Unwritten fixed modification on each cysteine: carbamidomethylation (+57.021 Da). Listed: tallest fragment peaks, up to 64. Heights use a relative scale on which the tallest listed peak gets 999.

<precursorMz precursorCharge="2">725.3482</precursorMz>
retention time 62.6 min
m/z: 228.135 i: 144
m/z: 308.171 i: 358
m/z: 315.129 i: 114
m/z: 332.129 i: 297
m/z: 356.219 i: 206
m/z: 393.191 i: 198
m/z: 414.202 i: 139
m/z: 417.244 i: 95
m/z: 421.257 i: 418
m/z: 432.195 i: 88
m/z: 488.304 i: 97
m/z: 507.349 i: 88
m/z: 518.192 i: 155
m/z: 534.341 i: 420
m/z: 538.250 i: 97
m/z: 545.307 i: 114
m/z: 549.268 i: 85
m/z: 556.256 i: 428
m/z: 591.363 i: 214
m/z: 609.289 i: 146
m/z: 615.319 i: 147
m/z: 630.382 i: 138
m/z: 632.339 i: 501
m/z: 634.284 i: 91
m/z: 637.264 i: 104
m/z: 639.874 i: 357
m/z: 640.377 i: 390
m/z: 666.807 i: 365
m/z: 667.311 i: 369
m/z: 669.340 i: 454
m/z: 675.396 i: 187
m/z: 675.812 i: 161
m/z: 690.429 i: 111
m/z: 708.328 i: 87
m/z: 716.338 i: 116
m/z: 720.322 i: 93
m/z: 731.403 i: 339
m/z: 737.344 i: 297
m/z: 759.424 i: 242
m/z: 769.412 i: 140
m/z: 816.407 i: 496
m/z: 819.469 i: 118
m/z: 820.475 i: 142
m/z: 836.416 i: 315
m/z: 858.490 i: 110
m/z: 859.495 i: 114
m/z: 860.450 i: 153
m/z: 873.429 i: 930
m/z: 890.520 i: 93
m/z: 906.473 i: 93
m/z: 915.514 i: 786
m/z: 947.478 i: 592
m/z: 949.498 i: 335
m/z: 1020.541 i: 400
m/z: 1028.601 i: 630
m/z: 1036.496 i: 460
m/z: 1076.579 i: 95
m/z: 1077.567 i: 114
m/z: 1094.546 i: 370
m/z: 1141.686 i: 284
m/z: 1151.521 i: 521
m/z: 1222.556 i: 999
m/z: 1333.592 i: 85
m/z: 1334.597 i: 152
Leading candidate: VQADYGFLYMSR
P(correct): 99%
Calculated monoisotopic mass: 1448.6758 Da | Matched intensity: 36% | Bonds covered: 9 of 11 | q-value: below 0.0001 | Precursor neutral mass: 1448.682 Da | Order not fixed by the main ion series: M10-R12
What each peak is:
  228.14 b2
  315.13 QAD internal
  393.19 y3
  414.20 b4
  538.25 y4-H2O
  556.26 y4
  634.28 b6
  666.81 y11-H2O++
  667.31 y11-H2O++ iso1
  669.34 y5
  675.81 y11++
  716.34 p-H2O++
  816.41 y6
  873.43 y7
  1036.50 y8
  1151.52 y9
  1222.56 y10
  1333.59 y11-NH3
Likely also present: VAHLLGVEAADLLK (2+, m/z 724.93): b3 308.17, b4 421.26, b5 534.34, b6 591.36, y6 630.38, b7 690.43, y7 759.42, b8 819.47, y8 858.49, y9 915.51, y10 1028.60, b11 1076.58, y11 1141.69

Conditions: The sample analysed here came from Adineta vaga. The sample: material: whole animal soluble protein extract. Digestion enzyme: trypsin. The mass spectrometer was timsTOF Pro.